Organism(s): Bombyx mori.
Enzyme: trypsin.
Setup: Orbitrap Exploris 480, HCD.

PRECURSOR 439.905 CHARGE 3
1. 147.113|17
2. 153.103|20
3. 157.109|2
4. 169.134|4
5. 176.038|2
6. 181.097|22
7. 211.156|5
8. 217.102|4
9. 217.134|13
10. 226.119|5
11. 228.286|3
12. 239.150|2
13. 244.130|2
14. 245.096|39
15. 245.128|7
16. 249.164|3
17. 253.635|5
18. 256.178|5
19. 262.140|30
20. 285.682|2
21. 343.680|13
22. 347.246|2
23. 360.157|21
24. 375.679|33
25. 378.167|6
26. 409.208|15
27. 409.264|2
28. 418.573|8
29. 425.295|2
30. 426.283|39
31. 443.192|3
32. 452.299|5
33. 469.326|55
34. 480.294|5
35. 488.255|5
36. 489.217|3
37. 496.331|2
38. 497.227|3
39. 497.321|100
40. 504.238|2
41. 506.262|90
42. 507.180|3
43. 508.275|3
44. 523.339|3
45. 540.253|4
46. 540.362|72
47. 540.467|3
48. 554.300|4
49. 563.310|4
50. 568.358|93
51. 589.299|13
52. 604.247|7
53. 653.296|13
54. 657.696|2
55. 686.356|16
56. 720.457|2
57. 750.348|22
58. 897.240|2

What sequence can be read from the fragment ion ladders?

With a charge of 3+, the precursor at m/z 439.905 amounts to 1316.693 Da as a neutral molecule.

y series | from C-terminus | start H2O + H+ (19.018):
y1 147.113: +128.095 = K
y2 262.140: +115.027 = D
y3 409.208: +147.068 = F
y4 506.262: +97.054 = P
y5 653.296: +147.034 = M(+15.99)
y6 750.348: +97.052 = P
Remaining mass between the last y ion and MH+: 567.35 = an open gap

From a start of one proton (1.007), the b ions read from the N-terminal end:
b2 256.178: +255.171 = a gap that may be R + V (this step gives no order)
b4 426.283: +170.105 = a gap that may be A + V, or G + L/I (this step gives no order)
b5 497.321: +71.038 = A
b6 568.358: +71.037 = A

That gives [255.171][170.105]AAPM(+15.99)PFDK; these steps do not settle the rest.

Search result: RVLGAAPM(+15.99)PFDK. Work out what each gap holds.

255.171 Da is RV, whose residues add up to 255.170.
170.105 Da is LG, whose residues add up to 170.106.
Total: 1316.691 Da calculated, 1316.693 Da from the precursor.

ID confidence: very strong, 99%
Interpreted peaks: 147.113: y1 | 217.102: internal PM(+15.99)-CO | 217.134: internal PF-CO | 239.150: b2-NH3 | 244.130: y2-H2O | 245.096: internal PM(+15.99) | 245.128: internal PF | 249.164: b5(2+) | 253.635: y4(2+) | 256.178: b2 | 262.140: y2 | 343.680: y6-CH4SO(2+) | 360.157: internal PFD | 375.679: y6(2+) | 409.208: y3 | 418.573: p-CH4SO(3+) | 426.283: b4 | 469.326: a5 | 480.294: b5-NH3 | 488.255: y4-H2O | 489.217: internal PM(+15.99)PF | 497.321: b5 | 506.262: y4 | 540.362: a6 | 568.358: b6 | 589.299: y5-CH4SO | 604.247: internal PM(+15.99)PFD | 653.296: y5 | 686.356: y6-CH4SO | 750.348: y6